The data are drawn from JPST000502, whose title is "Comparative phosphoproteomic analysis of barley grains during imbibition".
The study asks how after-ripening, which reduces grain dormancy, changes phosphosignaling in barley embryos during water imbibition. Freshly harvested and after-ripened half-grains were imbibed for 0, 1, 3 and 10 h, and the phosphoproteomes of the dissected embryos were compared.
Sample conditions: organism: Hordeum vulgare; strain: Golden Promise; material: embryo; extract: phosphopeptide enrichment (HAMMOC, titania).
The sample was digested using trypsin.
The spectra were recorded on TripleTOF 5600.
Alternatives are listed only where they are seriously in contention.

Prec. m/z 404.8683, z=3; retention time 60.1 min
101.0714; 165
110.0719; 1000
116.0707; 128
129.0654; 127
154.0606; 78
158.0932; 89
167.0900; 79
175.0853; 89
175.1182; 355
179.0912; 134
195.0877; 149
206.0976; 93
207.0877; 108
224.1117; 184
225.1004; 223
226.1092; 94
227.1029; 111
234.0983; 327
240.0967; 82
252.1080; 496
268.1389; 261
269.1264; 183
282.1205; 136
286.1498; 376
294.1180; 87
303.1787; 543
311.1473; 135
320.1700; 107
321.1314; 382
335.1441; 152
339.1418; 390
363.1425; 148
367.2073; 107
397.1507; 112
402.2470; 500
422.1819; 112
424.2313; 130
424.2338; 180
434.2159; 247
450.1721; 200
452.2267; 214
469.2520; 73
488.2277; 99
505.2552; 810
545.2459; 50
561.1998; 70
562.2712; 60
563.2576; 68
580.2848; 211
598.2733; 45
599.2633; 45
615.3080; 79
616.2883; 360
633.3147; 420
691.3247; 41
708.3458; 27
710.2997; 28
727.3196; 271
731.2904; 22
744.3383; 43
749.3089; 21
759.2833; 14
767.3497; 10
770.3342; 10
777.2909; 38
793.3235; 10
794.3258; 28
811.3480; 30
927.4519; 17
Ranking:
1. GGHSLQQCVQR (prob. 0.99)
Formula: C48H81N19O16S
Intensity explained: 70%
Bonds covered: 8 of 10
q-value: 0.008
Precursor neutral mass: 1211.583 Da
Annotation: 101.0714 (immonium Q), 110.0719 (immonium H), 158.0932 (y1-NH3), 175.1182 (y1), 195.0877 (internal-GH), 207.0877 (internal-HS-H2O), 224.1117 (a3), 225.1004 (internal-HS), 234.0983 (b3-H2O), 252.1080 (b3), 282.1205 (internal-GHS), 286.1498 (y2-NH3), 303.1787 (y2), 311.1473 (a4), 321.1314 (b4-H2O), 339.1418 (b4), 402.2470 (y3), 424.2313 (a5), 434.2159 (b5-H2O), 452.2267 (b5), 488.2277 (y4-NH3), 505.2552 (y4), 562.2712 (b6-H2O), 563.2576 (b6-NH3), 580.2848 (b6), 616.2883 (y5-NH3), 633.3147 (y5), 691.3247 (b7-NH3), 708.3458 (b7), 794.3258 (b8-NH3), 811.3480 (b8)